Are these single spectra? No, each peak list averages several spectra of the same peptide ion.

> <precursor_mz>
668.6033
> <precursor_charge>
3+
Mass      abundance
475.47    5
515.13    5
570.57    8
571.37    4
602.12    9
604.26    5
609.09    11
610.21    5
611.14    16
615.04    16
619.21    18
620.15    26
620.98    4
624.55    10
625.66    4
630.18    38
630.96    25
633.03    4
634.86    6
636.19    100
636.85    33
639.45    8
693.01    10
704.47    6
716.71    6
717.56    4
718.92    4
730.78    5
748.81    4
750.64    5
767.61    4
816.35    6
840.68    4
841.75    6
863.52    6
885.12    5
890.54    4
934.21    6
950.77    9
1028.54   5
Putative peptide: HSLS(ph)DNEINM(ox)YEYHR
Match confidence: possible
Competing matches: HS(ph)LSDNEINM(ox)YEYHR (possible)
The peaks do not settle the modification site.
Peak assignments for the leading candidate: 475.47 (y3) | 604.26 (y4) | 767.61 (y5) | 1028.54 (y7) | 693.01 (y10^2) | 890.54 (y13^2) | 934.21 (y14^2) | 620.15 (b5) | 863.52 (b7) | 619.21 (b10^2) | 885.12 (y14-H3PO4^2) | 570.57 (b10-H3PO4^2) | 716.71 (b12-H3PO4^2) | 636.19 (precursor-H3PO4^3) | 620.98 (b5+i)

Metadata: The sample is from Plasmodium falciparum. MS2 fragmentation method: CID. Fragment masses are of low resolution, good to about 0.5 m/z.